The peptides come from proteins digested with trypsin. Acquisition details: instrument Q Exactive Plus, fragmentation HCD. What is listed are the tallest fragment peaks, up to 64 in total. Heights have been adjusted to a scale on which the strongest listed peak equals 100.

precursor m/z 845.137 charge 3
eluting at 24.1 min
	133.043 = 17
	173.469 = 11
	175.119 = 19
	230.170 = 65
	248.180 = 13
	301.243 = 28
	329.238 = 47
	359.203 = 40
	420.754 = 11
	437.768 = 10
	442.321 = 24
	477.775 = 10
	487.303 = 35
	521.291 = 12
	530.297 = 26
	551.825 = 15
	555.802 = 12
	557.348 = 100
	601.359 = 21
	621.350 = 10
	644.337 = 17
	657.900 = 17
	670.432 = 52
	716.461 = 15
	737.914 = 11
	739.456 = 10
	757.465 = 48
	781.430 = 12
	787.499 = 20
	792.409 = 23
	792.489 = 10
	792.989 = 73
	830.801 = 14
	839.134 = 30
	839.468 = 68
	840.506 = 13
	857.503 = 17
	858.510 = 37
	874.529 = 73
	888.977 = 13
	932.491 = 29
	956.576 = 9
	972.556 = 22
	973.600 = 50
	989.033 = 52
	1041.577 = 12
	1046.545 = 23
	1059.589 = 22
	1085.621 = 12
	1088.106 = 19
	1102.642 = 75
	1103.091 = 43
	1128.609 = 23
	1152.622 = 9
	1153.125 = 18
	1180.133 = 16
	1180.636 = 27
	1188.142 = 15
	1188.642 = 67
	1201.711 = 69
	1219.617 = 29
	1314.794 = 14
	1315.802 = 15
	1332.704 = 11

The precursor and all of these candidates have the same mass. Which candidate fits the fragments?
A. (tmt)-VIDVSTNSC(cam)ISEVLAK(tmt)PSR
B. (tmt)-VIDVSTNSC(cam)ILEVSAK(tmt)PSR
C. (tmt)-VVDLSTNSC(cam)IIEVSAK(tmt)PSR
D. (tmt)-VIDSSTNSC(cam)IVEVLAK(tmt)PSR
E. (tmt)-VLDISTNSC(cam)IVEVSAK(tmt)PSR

It's E: (tmt)-VLDISTNSC(cam)IVEVSAK(tmt)PSR. Matching b and y ions: 12 for A, 18 for B, 14 for C, 12 for D and 32 for E.

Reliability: almost certain
Peak labels: 133.04 imm. C(cam) | 175.12 y1 | 230.17 cleaved tag | 301.24 a1 | 329.24 b1 | 359.20 y3 | 437.77 y6^2 | 442.32 b2 | 487.30 y7^2 | 551.83 y8^2 | 557.35 b3 | 601.36 y9^2 | 657.90 y10^2 | 670.43 b4 | 716.46 y4 | 737.91 y11^2 | 739.46 b5-18 | 757.47 b5 | 781.43 y12^2 | 787.50 y5 | 839.13 parent-18^3 | 839.47 parent-17^3 | 840.51 b6-18 | 857.50 y6-17 | 858.51 b6 | 874.53 y6 | 888.98 y14^2 | 932.49 y15^2 | 956.58 y7-17 | 972.56 b7 | 973.60 y7 | 989.03 y16^2 | 1041.58 b8-18 | 1046.55 y17^2 | 1059.59 b8 | 1085.62 y8-17 | 1088.11 b16^2 | 1102.64 y8 | 1103.09 y18^2 | 1201.71 y9 | 1219.62 b9 | 1314.79 y10 | 1315.80 y10 13C | 1332.70 b10